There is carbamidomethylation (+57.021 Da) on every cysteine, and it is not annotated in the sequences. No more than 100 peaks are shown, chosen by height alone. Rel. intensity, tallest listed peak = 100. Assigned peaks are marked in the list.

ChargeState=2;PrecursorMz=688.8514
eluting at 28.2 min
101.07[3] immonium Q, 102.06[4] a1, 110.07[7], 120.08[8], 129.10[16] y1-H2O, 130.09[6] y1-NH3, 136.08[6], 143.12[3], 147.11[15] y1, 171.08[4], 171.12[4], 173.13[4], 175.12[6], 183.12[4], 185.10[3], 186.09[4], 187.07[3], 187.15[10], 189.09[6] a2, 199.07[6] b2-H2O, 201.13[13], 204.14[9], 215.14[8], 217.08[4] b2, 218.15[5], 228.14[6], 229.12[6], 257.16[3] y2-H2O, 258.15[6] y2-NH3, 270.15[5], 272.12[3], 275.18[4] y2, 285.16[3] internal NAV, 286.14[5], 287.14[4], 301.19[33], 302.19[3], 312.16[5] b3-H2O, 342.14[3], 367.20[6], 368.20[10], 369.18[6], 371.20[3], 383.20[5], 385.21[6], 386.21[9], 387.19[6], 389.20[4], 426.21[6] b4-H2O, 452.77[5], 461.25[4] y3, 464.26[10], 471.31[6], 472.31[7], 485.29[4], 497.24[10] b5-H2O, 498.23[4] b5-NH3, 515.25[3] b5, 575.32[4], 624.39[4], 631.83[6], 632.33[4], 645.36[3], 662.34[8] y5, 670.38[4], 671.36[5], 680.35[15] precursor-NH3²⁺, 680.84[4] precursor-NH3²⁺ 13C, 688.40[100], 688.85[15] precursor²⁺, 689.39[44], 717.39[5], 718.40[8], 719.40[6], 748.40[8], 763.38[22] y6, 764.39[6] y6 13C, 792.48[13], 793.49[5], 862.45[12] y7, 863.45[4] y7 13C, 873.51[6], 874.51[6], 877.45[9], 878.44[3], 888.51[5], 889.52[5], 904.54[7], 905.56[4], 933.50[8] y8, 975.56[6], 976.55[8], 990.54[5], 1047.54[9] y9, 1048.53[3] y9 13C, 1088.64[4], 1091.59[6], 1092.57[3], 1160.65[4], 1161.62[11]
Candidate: ESLNAVTSNWQK [99%]
Chemical formula: C59H93N17O21
Precursor error: +10.9 ppm
Matched intensity: 27%
Bond coverage: 9 of 11
Measured neutral mass: 1375.688 Da
Peptide ends: one end was not made by the enzyme
Order not shown by the fragments: E1-S2, S8-N9

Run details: Sample species: Homo sapiens. Human proximal tubular HK-2 cells were exposed to sodium oxalate (with sodium selenite also studied) to investigate oxalate-induced injury and ferroptosis by label-free proteomics. These runs hold untreated HK-2 cells and sodium oxalate-treated cells, three replicates each. Conditions of this sample: strain: HK-2; material: cells. Proteolysis was carried out with trypsin. Data were collected with HCD fragmentation on Q Exactive.